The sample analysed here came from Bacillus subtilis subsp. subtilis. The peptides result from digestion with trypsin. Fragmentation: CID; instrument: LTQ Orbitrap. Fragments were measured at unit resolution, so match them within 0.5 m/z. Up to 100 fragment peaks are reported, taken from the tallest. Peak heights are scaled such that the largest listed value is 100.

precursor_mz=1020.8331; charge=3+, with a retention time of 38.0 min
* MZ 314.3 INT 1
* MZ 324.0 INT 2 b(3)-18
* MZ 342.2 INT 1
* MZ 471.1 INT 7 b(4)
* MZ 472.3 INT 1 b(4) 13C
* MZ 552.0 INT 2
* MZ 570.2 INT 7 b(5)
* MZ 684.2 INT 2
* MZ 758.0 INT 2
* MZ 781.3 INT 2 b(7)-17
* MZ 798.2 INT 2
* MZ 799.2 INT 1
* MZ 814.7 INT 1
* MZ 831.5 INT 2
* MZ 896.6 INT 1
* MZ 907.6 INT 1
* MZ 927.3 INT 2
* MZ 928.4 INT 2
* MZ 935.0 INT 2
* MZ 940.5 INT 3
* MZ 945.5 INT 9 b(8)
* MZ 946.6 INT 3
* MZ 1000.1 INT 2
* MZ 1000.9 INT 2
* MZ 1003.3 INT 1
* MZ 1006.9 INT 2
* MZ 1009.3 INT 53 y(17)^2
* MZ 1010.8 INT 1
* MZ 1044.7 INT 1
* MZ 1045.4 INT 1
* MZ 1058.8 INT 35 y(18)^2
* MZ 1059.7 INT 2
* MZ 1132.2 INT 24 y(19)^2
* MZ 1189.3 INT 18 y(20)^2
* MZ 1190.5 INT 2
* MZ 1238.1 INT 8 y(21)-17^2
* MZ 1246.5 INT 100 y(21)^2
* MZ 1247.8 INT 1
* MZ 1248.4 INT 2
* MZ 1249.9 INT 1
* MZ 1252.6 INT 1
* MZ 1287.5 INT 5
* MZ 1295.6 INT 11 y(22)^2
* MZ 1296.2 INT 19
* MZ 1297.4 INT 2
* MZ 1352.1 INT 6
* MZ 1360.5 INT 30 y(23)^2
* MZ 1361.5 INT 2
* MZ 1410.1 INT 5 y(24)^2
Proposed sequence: [Delta:H(2)C(2)]-ESVEVNNFVPEYLTFDAEKLEGTFTR, tentative
Neutral mass: 3059.477 Da